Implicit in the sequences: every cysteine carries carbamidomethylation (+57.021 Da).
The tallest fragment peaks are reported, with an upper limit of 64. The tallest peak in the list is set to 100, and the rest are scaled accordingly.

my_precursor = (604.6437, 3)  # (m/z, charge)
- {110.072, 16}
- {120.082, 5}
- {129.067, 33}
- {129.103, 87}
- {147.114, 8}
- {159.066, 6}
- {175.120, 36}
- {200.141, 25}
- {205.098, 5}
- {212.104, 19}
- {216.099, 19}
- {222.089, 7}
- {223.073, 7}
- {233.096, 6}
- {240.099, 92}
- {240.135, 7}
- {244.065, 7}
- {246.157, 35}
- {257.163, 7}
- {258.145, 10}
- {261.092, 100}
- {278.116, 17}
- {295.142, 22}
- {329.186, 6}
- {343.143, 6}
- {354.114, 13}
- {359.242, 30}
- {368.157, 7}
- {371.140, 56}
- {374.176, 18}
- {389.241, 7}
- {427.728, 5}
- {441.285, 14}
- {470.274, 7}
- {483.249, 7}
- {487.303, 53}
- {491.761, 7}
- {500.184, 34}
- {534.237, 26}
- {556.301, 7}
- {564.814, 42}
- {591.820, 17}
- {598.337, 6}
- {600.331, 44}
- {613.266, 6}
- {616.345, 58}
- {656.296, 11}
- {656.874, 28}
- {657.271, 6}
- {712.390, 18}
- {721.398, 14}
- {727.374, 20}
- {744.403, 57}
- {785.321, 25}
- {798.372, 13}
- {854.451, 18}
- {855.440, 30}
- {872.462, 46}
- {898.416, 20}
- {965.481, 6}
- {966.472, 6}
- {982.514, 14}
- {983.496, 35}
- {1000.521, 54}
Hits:
* (-17.03)-QQMELAKQQQEQIAR (prob. 99%)
Modified residues: cyclisation to pyroglutamate on the N-terminus; Formula: C75H126N24O26S; Intensity explained: 74%; Bond coverage: 13 of 14; From protein: Transcription factor SOX-5 (SOX5, P35711); Location: 236-250; Measured neutral mass: 1810.909 Da
Fragment ions:
y1 175.120
y2 246.157
y3 359.242
y4 487.303
y5 616.345
y6 744.403
y7 872.462
y8 1000.521
y9++ 564.814
y10++ 600.331
y11++ 656.874
y12++ 721.398
b2 240.099
b3 371.140
b4 500.184
b5 613.266
y4-NH3 470.274
y5-H2O 598.337
y6-NH3 727.374
y7-H2O 854.451
y7-NH3 855.440
y7-H2O++ 427.728
y8-H2O 982.514
y8-NH3 983.496
y8-H2O++ 491.761
y9-NH3++ 556.301
y10-NH3++ 591.820
y12-H2O++ 712.390
b2-H2O 222.089
b2-NH3 223.073
b3-NH3 354.114
a2 212.104
a3 343.143
internal AK 200.141
internal ME-CO 233.096
internal KQ 257.163
internal ME 261.092
internal MEL 374.176
internal LAKQ 441.285

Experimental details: The sample was taken from Homo sapiens. Digest: trypsin. For these spectra the fragmentation method was HCD.